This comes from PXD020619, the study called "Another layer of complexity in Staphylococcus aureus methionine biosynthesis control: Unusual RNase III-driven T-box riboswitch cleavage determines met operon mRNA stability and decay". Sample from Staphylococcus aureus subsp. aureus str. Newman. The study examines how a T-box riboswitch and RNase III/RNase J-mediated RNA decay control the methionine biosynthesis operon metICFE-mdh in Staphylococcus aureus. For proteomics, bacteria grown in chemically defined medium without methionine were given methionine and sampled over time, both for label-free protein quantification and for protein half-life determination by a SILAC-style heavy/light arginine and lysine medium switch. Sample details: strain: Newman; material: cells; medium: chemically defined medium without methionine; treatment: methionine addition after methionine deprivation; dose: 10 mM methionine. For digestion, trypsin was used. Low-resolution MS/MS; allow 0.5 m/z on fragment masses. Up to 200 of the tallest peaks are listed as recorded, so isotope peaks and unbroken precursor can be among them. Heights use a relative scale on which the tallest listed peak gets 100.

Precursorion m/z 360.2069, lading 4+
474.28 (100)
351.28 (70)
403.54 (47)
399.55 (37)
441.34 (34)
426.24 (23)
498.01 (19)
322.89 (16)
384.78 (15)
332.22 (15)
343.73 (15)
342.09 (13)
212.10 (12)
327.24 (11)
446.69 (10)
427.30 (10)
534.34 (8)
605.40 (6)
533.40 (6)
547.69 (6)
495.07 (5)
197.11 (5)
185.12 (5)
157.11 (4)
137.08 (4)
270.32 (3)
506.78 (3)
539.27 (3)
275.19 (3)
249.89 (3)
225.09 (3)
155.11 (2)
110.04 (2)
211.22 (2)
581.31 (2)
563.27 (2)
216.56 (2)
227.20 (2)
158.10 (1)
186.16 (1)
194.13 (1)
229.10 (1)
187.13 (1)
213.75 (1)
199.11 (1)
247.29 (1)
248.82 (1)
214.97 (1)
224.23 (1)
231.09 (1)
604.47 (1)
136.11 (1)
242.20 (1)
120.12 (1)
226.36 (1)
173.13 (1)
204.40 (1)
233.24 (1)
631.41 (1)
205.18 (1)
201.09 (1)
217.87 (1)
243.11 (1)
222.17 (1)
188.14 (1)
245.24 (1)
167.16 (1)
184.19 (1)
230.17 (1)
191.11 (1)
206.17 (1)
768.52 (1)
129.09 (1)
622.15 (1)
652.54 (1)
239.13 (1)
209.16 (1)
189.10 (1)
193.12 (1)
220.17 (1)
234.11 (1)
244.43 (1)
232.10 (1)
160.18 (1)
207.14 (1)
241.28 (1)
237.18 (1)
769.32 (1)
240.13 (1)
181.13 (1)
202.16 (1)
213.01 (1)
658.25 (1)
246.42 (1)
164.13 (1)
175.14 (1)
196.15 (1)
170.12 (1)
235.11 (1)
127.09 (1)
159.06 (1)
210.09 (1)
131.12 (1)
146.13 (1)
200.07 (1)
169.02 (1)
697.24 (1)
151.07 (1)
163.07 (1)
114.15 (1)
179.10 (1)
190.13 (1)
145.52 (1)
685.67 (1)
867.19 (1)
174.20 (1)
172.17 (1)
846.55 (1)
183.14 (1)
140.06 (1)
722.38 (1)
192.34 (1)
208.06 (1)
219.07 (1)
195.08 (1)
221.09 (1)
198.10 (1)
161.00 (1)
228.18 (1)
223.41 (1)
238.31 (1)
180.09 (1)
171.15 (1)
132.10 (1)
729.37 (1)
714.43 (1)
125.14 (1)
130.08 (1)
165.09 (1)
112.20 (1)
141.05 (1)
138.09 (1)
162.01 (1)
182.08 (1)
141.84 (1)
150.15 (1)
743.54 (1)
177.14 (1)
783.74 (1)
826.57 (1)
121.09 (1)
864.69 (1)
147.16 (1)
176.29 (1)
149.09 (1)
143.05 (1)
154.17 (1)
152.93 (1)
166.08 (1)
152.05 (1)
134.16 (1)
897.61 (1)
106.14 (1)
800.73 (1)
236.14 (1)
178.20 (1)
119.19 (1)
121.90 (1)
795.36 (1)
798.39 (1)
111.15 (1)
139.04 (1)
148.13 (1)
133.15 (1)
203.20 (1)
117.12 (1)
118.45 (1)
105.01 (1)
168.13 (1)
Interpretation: QLVNHGHILVDGK(+8) - 99%
Mods: a heavy SILAC label on K13; Elemental formula: C57[13C]6H104N18[15N]2O18; Calculated mass: 1436.7979 Da; Error: +0.4 ppm; Backbone bonds with an ion: 6 of 12; Source protein: Small ribosomal subunit protein uS4 (rpsD, A6QHQ3); Protein positions: 112-124; Neutral mass: 1436.798 Da; Order not shown by the fragments: Q1-L2, V3-I8
Ions assigned: 110.04 (immonium H) | 137.08 (y1-H2O) | 155.11 (y1) | 212.10 (y2) | 225.09 (b2-NH3) | 270.32 (y5 2+) | 327.24 (y3) | 384.78 (b7-H2O 2+) | 399.55 (y11 3+) | 426.24 (y4) | 441.34 (b8-H2O 2+) | 498.01 (b9-H2O 2+) | 506.78 (b9 2+) | 539.27 (y5)